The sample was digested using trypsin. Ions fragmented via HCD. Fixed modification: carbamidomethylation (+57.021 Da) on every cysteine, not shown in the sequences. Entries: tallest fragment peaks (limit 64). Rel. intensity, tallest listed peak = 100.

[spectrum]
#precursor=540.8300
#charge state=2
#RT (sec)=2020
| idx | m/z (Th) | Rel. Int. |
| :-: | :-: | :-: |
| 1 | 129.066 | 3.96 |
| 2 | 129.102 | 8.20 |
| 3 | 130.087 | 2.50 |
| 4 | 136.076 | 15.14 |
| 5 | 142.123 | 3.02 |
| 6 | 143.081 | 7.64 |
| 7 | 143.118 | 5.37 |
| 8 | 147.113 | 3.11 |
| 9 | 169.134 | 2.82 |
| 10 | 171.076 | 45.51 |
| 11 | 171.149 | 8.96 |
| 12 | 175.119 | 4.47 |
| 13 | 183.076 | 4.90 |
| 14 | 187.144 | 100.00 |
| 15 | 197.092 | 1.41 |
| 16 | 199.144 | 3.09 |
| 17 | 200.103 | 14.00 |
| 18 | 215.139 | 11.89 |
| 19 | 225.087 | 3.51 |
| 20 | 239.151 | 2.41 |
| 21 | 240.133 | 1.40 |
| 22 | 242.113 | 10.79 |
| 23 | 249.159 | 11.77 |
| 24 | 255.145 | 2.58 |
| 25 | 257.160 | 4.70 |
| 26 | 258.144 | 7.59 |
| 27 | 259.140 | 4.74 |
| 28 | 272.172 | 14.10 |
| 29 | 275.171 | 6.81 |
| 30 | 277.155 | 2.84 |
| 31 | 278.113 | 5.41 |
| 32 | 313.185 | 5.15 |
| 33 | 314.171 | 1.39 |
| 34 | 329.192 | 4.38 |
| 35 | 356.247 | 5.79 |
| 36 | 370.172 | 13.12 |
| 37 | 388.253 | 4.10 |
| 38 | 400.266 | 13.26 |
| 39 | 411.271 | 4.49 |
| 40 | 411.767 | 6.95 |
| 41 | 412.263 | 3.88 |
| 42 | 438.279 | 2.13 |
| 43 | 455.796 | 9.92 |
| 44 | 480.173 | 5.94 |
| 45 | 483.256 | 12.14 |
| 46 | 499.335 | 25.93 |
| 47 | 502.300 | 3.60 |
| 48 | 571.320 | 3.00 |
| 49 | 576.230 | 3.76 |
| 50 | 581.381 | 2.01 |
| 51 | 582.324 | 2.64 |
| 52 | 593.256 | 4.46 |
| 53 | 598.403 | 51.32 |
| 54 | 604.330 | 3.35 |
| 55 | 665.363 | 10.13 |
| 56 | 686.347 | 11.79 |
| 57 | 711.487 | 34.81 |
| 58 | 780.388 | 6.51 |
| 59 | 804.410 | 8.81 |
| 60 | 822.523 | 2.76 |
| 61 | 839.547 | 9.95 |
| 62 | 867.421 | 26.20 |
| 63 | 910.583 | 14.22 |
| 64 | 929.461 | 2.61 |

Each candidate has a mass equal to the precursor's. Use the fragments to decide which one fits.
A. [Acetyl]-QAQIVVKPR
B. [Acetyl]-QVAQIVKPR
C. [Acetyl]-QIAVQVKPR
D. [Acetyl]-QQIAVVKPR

[Acetyl]-QAQIVVKPR, labeled A. Count the b and y ions that match: 15 for A, 8 for B, 8 for C and 10 for D.

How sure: firm
Ions assigned:
y(5)+	598.403
b(1)+	171.076
y(6)+	711.487
y(4)+	499.335
y(8)+	910.583
y(2)+	272.172
internal AQ	200.103
y(3)+	400.266
b(3)+	370.172
b(4)+	483.256
b(2)+	242.113
y(7)+	839.547
y(8)++	455.796
internal VV-CO	171.149
a(1)+	143.081
y(7)-NH3++	411.767
y(6)++	356.247
internal AQI	313.185
y(1)+	175.119
b(2)-NH3+	225.087
internal VV	199.144
y(7)-NH3+	822.523
b(5)+	582.324
y(2)-NH3+	255.145
y(5)-NH3+	581.381